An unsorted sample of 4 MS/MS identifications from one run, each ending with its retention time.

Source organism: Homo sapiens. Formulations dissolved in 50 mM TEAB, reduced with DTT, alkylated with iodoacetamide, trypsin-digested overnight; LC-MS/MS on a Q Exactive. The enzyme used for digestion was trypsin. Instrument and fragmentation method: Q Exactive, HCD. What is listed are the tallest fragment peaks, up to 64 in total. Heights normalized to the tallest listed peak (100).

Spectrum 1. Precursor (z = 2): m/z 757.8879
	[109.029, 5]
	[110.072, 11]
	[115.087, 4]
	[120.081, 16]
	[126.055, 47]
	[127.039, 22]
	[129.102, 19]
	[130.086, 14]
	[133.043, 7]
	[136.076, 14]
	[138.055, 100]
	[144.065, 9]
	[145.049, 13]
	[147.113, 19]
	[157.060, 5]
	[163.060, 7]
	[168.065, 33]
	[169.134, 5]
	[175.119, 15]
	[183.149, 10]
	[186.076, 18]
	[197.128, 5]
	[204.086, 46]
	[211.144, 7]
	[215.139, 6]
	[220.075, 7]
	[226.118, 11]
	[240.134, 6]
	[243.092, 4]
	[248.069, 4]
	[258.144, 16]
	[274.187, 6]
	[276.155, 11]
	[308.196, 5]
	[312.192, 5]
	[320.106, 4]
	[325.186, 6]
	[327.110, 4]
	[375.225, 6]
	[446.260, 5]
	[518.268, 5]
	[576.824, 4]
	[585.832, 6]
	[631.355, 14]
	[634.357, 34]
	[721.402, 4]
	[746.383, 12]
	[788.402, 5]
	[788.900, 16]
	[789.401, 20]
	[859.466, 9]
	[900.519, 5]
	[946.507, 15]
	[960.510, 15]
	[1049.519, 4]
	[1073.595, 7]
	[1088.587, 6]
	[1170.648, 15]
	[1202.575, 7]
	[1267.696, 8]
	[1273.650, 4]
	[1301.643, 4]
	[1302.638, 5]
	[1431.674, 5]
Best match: C[Carbamidomethyl]SPPLTLDLSQQR
Certainty: high, 99%
Identified fragments: 634.357 is y11++ | 1170.648 is y10+ | 960.510 is y8+ | 175.119 is y1+ | 631.355 is y5+ | 746.383 is y6+ | 859.466 is y7+ | 1267.696 is y11+ | 1073.595 is y9+ | 133.043 is a1+ | 220.075 is a2+ | 585.832 is y10++ | 518.268 is y4+ | 312.192 is int(PLT) | 308.196 is int(PPL) | 248.069 is b2+ | 327.110 is b3-H2O+ | 576.824 is y10-H2O++
RT (min): 23.8

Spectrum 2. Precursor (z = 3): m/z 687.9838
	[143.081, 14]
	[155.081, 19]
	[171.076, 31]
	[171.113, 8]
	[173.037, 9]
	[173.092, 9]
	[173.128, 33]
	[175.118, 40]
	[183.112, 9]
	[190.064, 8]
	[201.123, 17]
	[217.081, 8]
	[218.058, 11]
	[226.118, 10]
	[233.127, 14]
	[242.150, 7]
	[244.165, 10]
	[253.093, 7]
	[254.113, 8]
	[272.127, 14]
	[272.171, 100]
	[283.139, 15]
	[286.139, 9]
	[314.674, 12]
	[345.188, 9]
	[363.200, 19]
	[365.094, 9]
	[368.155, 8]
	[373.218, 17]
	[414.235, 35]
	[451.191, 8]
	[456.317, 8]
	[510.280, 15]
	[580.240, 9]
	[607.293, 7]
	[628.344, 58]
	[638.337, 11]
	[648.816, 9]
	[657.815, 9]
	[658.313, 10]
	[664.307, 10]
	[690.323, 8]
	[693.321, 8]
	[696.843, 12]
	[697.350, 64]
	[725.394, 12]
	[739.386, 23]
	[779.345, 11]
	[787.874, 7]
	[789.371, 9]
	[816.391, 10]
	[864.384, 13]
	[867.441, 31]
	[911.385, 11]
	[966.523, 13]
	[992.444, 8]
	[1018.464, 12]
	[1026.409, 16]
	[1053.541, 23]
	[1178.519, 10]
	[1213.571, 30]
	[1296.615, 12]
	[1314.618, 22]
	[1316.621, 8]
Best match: VTDDGPYTC[Carbamidomethyl]SVQTQHTPR
Certainty: high, 99%
Identified fragments: 272.171 is y2+ | 175.118 is y1+ | 173.128 is a2+ | 867.441 is y7+ | 1213.571 is y10+ | 739.386 is y6+ | 1053.541 is y9+ | 1314.618 is y11+ | 155.081 is int(GP) | 201.123 is b2+ | 373.218 is y3+ | 510.280 is y4+ | 966.523 is y8+ | 1296.615 is y11-H2O+ | 638.337 is y5+ | 658.313 is y11++ 13C | 816.391 is y14++ | 657.815 is y11++ | 183.112 is b2-H2O+ | 648.816 is y11-H2O++ | 217.081 is int(TD) | 607.293 is y10++ | 787.874 is y13++
RT (min): 11.1

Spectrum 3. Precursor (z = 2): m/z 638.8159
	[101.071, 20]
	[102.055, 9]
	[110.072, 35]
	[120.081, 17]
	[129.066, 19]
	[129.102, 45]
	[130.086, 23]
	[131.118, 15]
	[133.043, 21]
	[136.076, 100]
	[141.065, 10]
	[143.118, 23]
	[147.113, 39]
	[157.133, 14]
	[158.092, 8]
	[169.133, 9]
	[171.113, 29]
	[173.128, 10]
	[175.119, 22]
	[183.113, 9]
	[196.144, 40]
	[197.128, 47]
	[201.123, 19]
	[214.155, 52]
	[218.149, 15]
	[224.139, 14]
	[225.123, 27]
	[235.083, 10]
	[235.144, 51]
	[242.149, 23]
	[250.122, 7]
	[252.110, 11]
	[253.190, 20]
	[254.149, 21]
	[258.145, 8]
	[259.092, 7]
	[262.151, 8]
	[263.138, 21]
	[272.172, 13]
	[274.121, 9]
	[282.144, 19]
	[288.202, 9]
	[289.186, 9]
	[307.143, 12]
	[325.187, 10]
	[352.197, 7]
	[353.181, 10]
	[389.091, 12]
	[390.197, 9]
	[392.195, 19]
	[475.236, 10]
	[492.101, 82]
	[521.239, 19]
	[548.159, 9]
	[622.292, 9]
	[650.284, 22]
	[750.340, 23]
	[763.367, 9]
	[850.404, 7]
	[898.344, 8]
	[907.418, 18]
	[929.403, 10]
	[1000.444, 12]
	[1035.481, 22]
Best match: QLGAGSIEECAAK
Certainty: high, 99%
Identified fragments: 214.155 is a2+ | 129.102 is y1-H2O+ | 147.113 is y1+ | 225.123 is b2-NH3+ | 130.086 is y1-NH3+ | 242.149 is b2+ | 650.284 is y6+ | 1035.481 is y11+ | 101.071 is a1+ | 521.239 is y5+ | 392.195 is y4+ | 201.123 is y2-NH3+ | 282.144 is b3-NH3+ | 907.418 is y9+ | 218.149 is y2+ | 224.139 is b2-H2O+ | 353.181 is b4-NH3+ | 289.186 is y3+ | 102.055 is E immonium | 763.367 is y7+ | 258.145 is int(GSI) | 352.197 is b4-H2O+ | 850.404 is y8+
RT (min): 15.8

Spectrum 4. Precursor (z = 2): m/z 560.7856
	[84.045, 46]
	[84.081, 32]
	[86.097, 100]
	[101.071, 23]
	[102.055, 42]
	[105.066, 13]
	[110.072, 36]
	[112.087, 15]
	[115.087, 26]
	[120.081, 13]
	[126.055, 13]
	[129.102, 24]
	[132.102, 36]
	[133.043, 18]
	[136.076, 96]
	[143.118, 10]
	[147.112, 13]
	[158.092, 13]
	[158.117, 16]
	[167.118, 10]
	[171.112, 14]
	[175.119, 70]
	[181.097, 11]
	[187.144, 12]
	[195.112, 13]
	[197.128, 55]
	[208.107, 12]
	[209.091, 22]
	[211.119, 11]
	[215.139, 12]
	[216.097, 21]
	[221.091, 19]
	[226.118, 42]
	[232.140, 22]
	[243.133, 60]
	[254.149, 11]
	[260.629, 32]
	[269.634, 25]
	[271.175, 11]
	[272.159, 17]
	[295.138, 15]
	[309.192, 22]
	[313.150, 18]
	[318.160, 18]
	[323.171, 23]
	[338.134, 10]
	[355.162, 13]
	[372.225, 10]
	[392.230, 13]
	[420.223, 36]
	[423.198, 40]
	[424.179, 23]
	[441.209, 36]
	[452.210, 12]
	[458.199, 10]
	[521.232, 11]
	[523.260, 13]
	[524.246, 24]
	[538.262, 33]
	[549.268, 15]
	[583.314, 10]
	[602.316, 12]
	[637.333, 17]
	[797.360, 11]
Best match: QPSQPPPQEI
Certainty: high, 99%
Identified fragments: 86.097 is L/I immonium | 243.133 is y2-H2O+ | 84.045 is E-H2O immonium | 102.055 is E immonium | 226.118 is b2+ | 423.198 is b4-H2O+ | 132.102 is y1+ | 441.209 is b4+ | 420.223 is int(QPPP) | 538.262 is b5+ | 424.179 is b4-NH3+ | 323.171 is int(QPP) | 101.071 is a1+ | 209.091 is b2-NH3+ | 313.150 is b3+ | 549.268 is int(PPPQE) | 295.138 is b3-H2O+ | 355.162 is int(PQE) | 452.210 is int(PPQE) | 208.107 is b2-H2O+ | 521.232 is b5-NH3+ | 583.314 is y5+
RT (min): 11.9